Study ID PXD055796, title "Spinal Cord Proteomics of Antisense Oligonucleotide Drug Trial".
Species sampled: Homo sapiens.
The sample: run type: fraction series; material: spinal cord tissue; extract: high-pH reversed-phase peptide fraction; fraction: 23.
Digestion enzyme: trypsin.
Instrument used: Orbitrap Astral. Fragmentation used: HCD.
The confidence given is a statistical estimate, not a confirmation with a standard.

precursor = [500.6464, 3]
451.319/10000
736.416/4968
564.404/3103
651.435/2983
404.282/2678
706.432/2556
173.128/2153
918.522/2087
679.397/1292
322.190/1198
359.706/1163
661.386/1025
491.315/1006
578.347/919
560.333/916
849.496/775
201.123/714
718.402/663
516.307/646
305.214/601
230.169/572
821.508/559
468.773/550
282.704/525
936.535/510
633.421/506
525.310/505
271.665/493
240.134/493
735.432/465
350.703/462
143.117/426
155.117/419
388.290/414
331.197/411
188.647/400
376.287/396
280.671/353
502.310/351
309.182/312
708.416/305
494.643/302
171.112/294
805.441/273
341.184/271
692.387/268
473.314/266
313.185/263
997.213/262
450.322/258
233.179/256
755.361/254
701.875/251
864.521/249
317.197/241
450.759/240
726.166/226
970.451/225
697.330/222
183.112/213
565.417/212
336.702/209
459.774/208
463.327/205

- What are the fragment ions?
  * 451.319 = y1
* 564.404 = y2
* 282.704 = y2++
* 651.435 = y3
* 404.282 = b1
* 491.315 = b2
* 578.347 = b3
* 679.397 = b4
* 736.416 = b5
* 849.496 = b6
* 936.535 = b7
* 633.421 = y3-H2O
* 560.333 = b3-H2O
* 661.386 = b4-H2O
* 718.402 = b5-H2O
* 918.522 = b7-H2O
* 376.287 = a1
* 708.416 = a5
* 821.508 = a6
* 494.643 = parent-H2O+++
* 143.117 = internal GL-CO
* 171.112 = internal GL
* 173.128 = internal LS-CO
* 183.112 = internal LS-H2O
* 201.123 = internal LS
* 305.214 = intact tag

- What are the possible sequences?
  [TMTpro]-VSSTGLSLK[TMTpro] (very high)

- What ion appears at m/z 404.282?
  The signal at m/z 404.282 corresponds to b1, namely the first residue (V), charge 1+.

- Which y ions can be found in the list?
  y1, y2 and y3.

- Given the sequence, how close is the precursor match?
  Error in ppm: -2.8 (calculated m/z 500.6478).

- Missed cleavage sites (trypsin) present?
  None.